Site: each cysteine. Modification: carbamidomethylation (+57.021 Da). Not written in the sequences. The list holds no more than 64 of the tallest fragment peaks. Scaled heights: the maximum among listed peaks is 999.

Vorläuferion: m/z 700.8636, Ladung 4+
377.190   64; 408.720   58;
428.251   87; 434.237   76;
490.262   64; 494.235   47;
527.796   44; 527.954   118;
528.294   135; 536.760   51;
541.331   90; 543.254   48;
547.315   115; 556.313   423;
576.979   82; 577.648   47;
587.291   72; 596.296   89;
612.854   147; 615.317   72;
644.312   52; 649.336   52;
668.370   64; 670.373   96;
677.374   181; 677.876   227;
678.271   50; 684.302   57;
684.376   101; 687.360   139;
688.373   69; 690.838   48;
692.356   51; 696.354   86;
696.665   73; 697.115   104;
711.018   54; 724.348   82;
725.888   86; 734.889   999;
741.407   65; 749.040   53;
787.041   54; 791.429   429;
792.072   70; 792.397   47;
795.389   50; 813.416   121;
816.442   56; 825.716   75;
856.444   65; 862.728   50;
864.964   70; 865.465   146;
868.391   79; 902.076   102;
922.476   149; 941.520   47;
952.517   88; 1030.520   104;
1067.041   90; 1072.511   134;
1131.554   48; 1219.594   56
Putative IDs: {"AKDILEADTDFIDEIGLKEHLSATR": "99%"}
Modified residues: none
Formula: C122H198N32O43
Precursor error: -1.3 ppm
Share of listed intensity explained: 69%
Bonds covered: 18 of 24
Residues whose order the peaks leave open: A1-I4, S22-R25
Ions assigned: [(434.237, "y4+"), (547.315, "y5+"), (684.376, "y6+"), (813.416, "y7+"), (941.520, "y8+"), (527.796, "y9++"), (556.313, "y10++"), (612.854, "y11++"), (677.374, "y12++"), (734.889, "y13++"), (490.262, "y13+++"), (791.429, "y14++"), (527.954, "y14+++"), (864.964, "y15++"), (576.979, "y15+++"), (922.476, "y16++"), (615.317, "y16+++"), (1030.520, "y18++"), (711.018, "y19+++"), (428.251, "b4+"), (541.331, "b5+"), (670.373, "b6+"), (741.407, "b7+"), (856.444, "b8+"), (1072.511, "b10+"), (536.760, "b10++"), (1219.594, "b11+"), (724.348, "b13++"), (668.370, "y12-H2O++"), (725.888, "y13-H2O++"), (696.354, "precursor-H2O++++"), (677.876, "y12++ isotope"), (865.465, "y15++ isotope")]

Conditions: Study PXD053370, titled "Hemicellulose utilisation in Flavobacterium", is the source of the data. Taxonomy: Flavobacterium sp. F52. Sample details: strain: DSM2064 (UW101); material: whole cells; medium: minimal A medium with xyloglucan. Cleaved with trypsin. Tandem mass spectra were obtained on Orbitrap Fusion.